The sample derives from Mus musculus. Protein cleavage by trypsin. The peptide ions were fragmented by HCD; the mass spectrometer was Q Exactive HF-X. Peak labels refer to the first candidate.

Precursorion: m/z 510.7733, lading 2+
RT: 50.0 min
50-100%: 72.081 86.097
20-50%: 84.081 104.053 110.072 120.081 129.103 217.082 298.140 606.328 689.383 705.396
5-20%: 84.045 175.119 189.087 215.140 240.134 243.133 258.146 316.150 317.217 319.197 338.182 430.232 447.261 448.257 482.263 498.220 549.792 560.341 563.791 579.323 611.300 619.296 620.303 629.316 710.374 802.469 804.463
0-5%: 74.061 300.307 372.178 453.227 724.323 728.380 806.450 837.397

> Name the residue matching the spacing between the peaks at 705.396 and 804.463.
Here the gap is 99.067, a match for valine (V) with its residue mass of 99.068.

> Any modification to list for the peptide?
No, there is none to report.

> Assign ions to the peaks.
86.097 [imm L/I] | 72.081 [imm V] | 104.053 [imm M] | 606.328 [y6] | 705.396 [y7] | 298.140 [b3-H2O] | 129.103 [y1-H2O] | 217.082 [b2] | 84.081 [imm K-NH3] | 189.087 [a2] | 804.463 [y8] | 316.150 [b3] | 317.217 [y3] | 448.257 [y4] | 74.061 [imm T]

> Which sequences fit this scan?
DTVVGTMGLK (99%)
Likely co-fragmented peptide: EKEELVLELQTAK (3+), giving 258.146 [b2] | 319.197 [y3] | 560.341 [y5] | 629.316 [b5] | 689.383 [y6] | 728.380 [b6] | 802.469 [y7]